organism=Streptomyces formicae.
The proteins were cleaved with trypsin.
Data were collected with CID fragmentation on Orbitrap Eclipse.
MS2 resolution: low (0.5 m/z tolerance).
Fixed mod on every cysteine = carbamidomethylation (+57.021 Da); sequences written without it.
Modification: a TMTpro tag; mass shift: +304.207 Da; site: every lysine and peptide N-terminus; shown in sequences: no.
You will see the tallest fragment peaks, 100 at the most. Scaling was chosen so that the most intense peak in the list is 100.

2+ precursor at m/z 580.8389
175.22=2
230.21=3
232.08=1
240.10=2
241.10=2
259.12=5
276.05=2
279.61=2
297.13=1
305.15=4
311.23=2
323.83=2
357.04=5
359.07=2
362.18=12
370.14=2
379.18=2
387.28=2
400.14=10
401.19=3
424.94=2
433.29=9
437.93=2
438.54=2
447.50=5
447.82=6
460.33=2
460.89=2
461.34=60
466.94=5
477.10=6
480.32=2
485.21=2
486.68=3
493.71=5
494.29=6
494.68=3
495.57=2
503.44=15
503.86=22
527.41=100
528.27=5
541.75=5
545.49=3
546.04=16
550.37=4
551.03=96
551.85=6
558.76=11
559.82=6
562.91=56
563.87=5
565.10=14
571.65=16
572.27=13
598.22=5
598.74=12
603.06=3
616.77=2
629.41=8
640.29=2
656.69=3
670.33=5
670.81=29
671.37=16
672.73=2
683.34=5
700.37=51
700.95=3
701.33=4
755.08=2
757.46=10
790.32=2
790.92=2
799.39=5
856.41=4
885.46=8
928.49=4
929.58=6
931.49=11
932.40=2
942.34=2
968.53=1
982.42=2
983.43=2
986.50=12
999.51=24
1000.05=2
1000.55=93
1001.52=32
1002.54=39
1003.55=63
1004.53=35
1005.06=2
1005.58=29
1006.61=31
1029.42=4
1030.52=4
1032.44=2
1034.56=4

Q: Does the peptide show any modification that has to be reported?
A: The answer is no.

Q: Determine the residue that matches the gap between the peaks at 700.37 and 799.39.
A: Delta = 99.02; match: valine (V) (residue mass 99.07).

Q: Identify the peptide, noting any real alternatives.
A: GVPAQQTR [secure]

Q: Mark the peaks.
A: 259.12 = y(2)-NH3+ | 362.18 = b(1)+ | 400.14 = y(7)++ | 433.29 = a(2)+ | 461.34 = b(2)+ | 571.65 = precursor-H2O++ | 629.41 = b(4)+ | 683.34 = y(6)-NH3+ | 700.37 = y(6)+ | 757.46 = b(5)+ | 799.39 = y(7)+ | 885.46 = b(6)+ | 986.50 = b(7)+

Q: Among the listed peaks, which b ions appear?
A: b1, b2, b4, b5, b6 and b7.

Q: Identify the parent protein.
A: Cellulose-binding protein (J4032_07335, A0ABY3WIB8), residues 305 to 312; the same sequence is also encoded elsewhere (other genes: 1).